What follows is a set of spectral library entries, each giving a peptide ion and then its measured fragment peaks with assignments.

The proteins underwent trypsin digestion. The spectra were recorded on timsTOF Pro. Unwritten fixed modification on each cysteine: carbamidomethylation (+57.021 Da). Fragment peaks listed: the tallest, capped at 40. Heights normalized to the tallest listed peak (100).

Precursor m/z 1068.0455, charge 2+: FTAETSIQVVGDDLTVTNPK
1. mass=2134.063;height=100.0
2. mass=2134.007;height=70.9
3. mass=1059.532;height=25.2 y10
4. mass=1158.597;height=12.7 y11
5. mass=732.356;height=10.3 b7-H2O
6. mass=977.493;height=8.7 b9
7. mass=878.419;height=8.0 b8
8. mass=750.371;height=7.9 b7
9. mass=714.344;height=6.6
10. mass=1076.562;height=6.6 b10
11. mass=459.250;height=6.4 y4
12. mass=619.268;height=5.7 b6-H2O
13. mass=1385.722;height=5.2 y13
14. mass=1002.507;height=4.6 y9
15. mass=659.369;height=4.4 y6
16. mass=959.476;height=4.4 b9-H2O
17. mass=637.282;height=4.2 b6
18. mass=1258.664;height=4.0 y12 isotope
19. mass=2136.952;height=3.4
20. mass=603.306;height=3.3
21. mass=558.322;height=2.8 y5
22. mass=1257.659;height=2.8 y12
23. mass=550.250;height=2.7 b5
24. mass=678.274;height=2.6
25. mass=449.202;height=2.4 b4
26. mass=631.306;height=2.3
27. mass=1059.048;height=2.2 prec-H2O 2+
28. mass=546.173;height=2.1
29. mass=1128.529;height=2.0
30. mass=574.250;height=2.0
31. mass=415.178;height=1.7
32. mass=871.925;height=1.7
33. mass=490.219;height=1.6
34. mass=768.833;height=1.5
35. mass=484.246;height=1.5
36. mass=655.351;height=1.5
37. mass=1496.618;height=1.5
38. mass=941.480;height=1.5
39. mass=1371.713;height=1.5
40. mass=598.333;height=1.5
How sure: 99%